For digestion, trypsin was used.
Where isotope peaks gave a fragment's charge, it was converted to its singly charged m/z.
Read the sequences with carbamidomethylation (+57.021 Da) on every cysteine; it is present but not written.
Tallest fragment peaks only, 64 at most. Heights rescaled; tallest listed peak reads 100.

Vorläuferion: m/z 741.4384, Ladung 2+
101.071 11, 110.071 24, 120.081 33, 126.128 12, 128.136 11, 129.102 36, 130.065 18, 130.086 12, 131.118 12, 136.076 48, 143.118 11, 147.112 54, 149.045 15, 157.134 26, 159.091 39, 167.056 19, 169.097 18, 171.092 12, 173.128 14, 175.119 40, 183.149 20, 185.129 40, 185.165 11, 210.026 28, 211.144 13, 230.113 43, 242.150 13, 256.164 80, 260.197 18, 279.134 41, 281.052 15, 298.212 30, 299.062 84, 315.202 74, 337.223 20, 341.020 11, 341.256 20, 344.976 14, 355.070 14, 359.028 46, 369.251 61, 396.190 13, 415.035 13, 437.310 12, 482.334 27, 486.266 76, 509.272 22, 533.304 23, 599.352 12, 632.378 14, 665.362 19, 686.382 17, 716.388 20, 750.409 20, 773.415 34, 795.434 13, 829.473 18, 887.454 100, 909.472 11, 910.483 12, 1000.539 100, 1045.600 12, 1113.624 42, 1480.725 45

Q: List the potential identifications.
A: AIALLLNSSIPVDR - 99%

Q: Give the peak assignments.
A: 175.119 = y(1) +R; 486.266 = y(4) +PVD; 599.352 = y(5) +I; 686.382 = y(6) +S; 773.415 = y(7) +S; 887.454 = y(8) +N; 1000.539 = y(9) +L; 1113.624 = y(10) +L; 185.129 = b(2) +AI; 256.164 = b(3) +A; 369.251 = b(4) +L; 482.334 = b(5) +L; 157.134 = a(2); 341.256 = a(4); 298.212 = int(IAL)

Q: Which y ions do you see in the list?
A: y1, y4, y5, y6, y7, y8, y9 and y10.

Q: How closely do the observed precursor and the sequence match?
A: The error is +0.6 ppm relative to the theoretical m/z of 741.4379.

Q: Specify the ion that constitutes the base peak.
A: At m/z 887.454 the ion is y(8), which denotes the last 8 residues (NSSIPVDR), charge 1+.